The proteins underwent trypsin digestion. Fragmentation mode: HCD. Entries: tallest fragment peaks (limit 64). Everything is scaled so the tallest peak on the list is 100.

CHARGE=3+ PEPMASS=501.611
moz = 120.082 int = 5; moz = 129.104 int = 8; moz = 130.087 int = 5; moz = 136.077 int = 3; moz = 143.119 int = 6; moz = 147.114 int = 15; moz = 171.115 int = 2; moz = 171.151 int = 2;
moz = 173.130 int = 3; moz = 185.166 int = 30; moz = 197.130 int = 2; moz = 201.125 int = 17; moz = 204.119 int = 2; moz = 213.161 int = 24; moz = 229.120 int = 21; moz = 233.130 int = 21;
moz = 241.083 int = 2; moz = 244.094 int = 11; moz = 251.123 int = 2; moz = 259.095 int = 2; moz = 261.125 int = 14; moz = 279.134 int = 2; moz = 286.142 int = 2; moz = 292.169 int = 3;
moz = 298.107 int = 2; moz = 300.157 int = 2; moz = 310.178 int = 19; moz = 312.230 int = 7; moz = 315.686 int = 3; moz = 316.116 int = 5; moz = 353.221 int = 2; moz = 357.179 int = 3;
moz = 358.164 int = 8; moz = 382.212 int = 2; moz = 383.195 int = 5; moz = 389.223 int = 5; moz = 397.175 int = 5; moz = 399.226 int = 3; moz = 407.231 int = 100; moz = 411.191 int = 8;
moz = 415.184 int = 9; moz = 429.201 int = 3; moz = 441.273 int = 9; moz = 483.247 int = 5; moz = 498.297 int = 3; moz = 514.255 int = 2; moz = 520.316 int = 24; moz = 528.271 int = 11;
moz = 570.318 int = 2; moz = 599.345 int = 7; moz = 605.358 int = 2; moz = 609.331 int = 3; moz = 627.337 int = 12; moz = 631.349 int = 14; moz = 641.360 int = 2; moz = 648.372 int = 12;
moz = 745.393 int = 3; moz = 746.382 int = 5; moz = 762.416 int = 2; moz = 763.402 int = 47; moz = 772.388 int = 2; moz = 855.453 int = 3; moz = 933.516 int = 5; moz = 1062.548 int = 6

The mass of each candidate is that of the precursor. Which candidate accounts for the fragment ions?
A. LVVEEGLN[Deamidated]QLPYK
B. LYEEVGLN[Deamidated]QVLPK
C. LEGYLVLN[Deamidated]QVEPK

LVVEEGLN[Deamidated]QLPYK (A). Matched b and y ions by option: 15 for A, 1 for B and 2 for C.

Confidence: 0.98
Peak assignments:
* 147.114 = y1
* 310.178 = y2
* 407.231 = y3
* 204.119 = y3²⁺
* 520.316 = y4
* 648.372 = y5
* 763.402 = y6
* 933.516 = y8
* 1062.548 = y9
* 213.161 = b2
* 312.230 = b3
* 441.273 = b4
* 570.318 = b5
* 627.337 = b6
* 855.453 = b8
* 129.104 = y1-H2O
* 130.087 = y1-NH3
* 292.169 = y2-H2O
* 389.223 = y3-H2O
* 631.349 = y5-NH3
* 746.382 = y6-NH3
* 609.331 = b6-H2O
* 185.166 = a2
* 599.345 = a6
* 143.119 = internal GL-CO
* 171.115 = internal GL
* 201.125 = internal VE-CO
* 229.120 = internal VE
* 233.130 = internal PY-CO
* 241.083 = internal EE-H2O
* 244.094 = internal N[Deamidated]Q
* 259.095 = internal EE
* 261.125 = internal PY
* 286.142 = internal GLN[Deamidated]
* 298.107 = internal EEG-H2O
* 300.157 = internal EGL
* 316.116 = internal EEG
* 357.179 = internal LN[Deamidated]Q
* 358.164 = internal VEE
* 415.184 = internal VEEG
* 429.201 = internal EEGL
* 136.077 = imm(Y)